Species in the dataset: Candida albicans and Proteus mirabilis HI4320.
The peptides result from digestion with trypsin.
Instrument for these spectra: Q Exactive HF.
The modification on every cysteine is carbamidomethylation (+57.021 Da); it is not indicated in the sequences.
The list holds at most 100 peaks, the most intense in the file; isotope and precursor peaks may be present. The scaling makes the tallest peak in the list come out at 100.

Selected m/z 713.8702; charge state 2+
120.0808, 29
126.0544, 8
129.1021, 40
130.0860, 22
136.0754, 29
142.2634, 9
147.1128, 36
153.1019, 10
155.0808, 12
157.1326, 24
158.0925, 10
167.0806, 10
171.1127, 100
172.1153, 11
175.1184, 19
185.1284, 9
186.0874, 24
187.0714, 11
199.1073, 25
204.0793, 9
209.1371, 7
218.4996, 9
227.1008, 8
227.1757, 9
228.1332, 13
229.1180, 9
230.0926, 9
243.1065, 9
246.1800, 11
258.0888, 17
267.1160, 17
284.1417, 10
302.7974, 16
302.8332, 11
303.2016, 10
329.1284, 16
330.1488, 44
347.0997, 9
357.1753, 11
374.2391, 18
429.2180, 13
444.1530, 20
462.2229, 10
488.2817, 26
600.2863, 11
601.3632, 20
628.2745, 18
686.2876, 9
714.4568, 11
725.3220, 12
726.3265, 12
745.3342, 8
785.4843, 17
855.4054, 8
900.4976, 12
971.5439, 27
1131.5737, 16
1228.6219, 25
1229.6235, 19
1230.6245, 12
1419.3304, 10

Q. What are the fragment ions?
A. 129.1021 y1-H2O | 130.0860 y1-NH3 | 147.1128 y1 | 171.1127 a2 | 172.1153 a2 isotope | 199.1073 b2 | 228.1332 AGV internal | 243.1065 NAG internal | 246.1800 y2 | 303.2016 y3 | 329.1284 PCA internal | 347.0997 CAD internal | 374.2391 y4 | 444.1530 PCAD internal | 488.2817 y5 | 601.3632 y6 | 628.2745 PCADAL internal | 785.4843 y8 | 900.4976 y9 | 971.5439 y10 | 1131.5737 y11 | 1228.6219 y12 | 1229.6235 y12 isotope | 1230.6245 y12 2nd isotope

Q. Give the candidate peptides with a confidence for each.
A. TPPCADALINAGVK - firm, 99%

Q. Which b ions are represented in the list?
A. b2.